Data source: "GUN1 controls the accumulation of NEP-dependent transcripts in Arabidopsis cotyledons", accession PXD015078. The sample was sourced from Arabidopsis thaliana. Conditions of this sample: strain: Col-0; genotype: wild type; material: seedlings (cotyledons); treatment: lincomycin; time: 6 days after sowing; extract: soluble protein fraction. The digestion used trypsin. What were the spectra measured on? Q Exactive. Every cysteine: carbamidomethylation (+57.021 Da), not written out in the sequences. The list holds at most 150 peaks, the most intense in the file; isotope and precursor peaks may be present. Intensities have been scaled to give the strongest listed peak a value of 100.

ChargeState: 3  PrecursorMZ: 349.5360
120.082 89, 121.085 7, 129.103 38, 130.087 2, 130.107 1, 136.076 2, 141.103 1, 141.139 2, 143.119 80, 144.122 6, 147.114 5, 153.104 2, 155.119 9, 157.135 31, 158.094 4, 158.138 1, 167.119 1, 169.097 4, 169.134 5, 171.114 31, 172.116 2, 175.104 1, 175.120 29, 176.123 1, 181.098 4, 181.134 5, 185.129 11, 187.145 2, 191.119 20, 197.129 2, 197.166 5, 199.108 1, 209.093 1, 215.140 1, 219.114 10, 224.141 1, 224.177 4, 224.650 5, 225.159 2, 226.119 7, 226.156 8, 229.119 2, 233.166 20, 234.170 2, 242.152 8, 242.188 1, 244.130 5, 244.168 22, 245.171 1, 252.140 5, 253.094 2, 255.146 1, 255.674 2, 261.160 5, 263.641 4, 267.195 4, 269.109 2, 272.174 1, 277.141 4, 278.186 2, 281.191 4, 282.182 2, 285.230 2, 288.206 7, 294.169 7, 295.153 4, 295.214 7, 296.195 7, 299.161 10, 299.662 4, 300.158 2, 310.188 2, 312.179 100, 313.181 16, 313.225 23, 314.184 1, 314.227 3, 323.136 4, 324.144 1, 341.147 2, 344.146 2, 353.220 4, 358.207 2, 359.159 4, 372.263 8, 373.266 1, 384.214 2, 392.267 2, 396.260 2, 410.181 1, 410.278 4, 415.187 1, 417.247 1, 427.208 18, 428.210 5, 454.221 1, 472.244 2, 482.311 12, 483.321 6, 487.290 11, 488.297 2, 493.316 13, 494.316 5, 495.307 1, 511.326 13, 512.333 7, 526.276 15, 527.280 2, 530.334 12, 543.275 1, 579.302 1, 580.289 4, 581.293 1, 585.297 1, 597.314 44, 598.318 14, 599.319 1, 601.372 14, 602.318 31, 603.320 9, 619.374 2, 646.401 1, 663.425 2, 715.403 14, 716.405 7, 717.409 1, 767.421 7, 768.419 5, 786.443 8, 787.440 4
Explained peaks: y1 at 147.114, y2 at 244.168, y3 at 372.263, y4 at 487.290, y5 at 602.318, y6 at 715.403, y6²⁺ at 358.207, y7 at 786.443, b2 at 261.160, y1-H2O at 129.103, y1-NH3 at 130.087, y2-H2O at 226.156, y5-NH3 at 585.297, a2 at 233.166, int(ALD) at 300.158, int(LDD) at 344.146, int(DDK) at 359.159, int(ALDD) at 415.187, int(LDDK) at 472.244, imm(F) at 120.082, imm(F) 13C at 121.085, y1-H2O 13C at 130.107, a2 13C at 234.170, y2 13C at 245.171, y3 13C at 373.266, y4 13C at 488.297, y5 13C at 603.320, y6 13C at 716.405, y6 13C2 at 717.409, y7 13C at 787.440
Rank 1: LFALDDKPK
Certainty: near certain
Next best: nothing close
PTMs: none; Share of listed intensity explained: 29%; Measured neutral mass: 1045.586 Da